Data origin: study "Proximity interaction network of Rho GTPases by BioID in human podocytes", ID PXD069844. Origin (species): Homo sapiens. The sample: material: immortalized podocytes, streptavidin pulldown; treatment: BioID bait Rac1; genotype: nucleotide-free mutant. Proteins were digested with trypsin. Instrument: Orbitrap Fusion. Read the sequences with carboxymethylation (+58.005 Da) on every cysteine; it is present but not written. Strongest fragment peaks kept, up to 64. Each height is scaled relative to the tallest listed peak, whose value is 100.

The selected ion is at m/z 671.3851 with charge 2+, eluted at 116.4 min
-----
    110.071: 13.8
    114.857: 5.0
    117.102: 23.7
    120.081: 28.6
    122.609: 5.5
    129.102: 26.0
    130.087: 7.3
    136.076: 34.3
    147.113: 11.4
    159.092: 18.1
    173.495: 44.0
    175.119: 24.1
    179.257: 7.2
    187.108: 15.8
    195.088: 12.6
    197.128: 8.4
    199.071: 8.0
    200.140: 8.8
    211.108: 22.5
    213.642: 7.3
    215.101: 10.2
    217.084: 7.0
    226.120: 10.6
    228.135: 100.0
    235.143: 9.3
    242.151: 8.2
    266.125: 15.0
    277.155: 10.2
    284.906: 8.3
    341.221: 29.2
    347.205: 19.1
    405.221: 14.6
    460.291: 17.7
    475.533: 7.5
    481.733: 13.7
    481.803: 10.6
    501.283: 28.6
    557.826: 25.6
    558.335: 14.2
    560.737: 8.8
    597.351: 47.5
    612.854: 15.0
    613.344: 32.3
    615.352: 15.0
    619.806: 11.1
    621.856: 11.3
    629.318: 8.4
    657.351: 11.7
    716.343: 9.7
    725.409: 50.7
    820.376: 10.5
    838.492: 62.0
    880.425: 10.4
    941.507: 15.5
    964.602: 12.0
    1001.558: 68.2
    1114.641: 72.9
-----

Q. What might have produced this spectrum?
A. VQLYLQHLTAR
Match confidence: 99%

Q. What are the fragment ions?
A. 228.135 -> b2 | 1114.641 -> y9 | 1001.558 -> y8 | 838.492 -> y7 | 725.409 -> y6 | 597.351 -> y5 | 136.076 -> imm Y | 613.344 -> y10-NH3++ | 341.221 -> b3 | 501.283 -> y8++ | 557.826 -> y9++ | 175.119 -> y1 | 211.108 -> b2-NH3 | 347.205 -> y3 | 460.291 -> y4 | 612.854 -> y10-H2O++ | 266.125 -> QH internal | 110.071 -> imm H | 621.856 -> y10++ | 277.155 -> LY internal | 200.140 -> a2 | 242.151 -> QL internal